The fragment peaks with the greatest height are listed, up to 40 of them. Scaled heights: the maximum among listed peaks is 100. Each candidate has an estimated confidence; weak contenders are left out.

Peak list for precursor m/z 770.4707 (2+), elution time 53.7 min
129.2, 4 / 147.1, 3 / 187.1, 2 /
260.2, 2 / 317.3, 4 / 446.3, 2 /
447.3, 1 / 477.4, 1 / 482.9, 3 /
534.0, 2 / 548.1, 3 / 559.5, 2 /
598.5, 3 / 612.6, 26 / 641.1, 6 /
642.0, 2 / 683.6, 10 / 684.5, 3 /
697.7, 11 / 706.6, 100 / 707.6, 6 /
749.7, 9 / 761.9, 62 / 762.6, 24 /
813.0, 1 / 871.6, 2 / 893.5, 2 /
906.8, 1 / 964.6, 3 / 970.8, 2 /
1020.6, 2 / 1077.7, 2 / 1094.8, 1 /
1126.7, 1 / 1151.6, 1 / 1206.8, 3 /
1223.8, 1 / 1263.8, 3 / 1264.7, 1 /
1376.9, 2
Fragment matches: 147.1 [y1 +K], 260.2 [y2 +L], 317.3 [y3 +G], 446.3 [y4 +E], 187.1 [b2 +SV], 548.1 [b10^2+], 612.6 [b11^2+ +E], 641.1 [b12^2+ +G], 697.7 [b13^2+ +L], 129.2 [y1-H2O], 893.5 [b8-NH3], 964.6 [b9-NH3], 1077.7 [b10-NH3], 1206.8 [b11-NH3], 1263.8 [b12-NH3], 1376.9 [b13-NH3], 761.9 [p-H2O^2+]
Peptide call: SVARRVLQALEGLK, 99%
Modified residues: none; Molecular formula: C67H122N22O19; Precursor error: +0.8 ppm; Matched intensity: 43%; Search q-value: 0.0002; Protein match: Small ribosomal subunit protein eS19 (RPS19, P39019); Residues: 98-111; Species: Homo sapiens; Precursor neutral mass: 1538.927 Da

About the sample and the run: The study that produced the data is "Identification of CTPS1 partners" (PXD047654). Sample species: Homo sapiens. The study asks which proteins associate with the CTP synthetase CTPS1. GFP-tagged CTPS1 or GFP alone was stably expressed in CTPS1-knockout HEK293T cells and pulled down with anti-GFP beads for interactor identification by LC-MS/MS, with four independent samples per bait. Experimental condition: strain: HEK293T; material: cells; extract: GFP-Trap immunoprecipitate, on-bead tryptic digest. Enzyme used for proteolysis: trypsin. Instrument and fragmentation method: Orbitrap Fusion, HCD. Fragment tolerance: 0.5 m/z.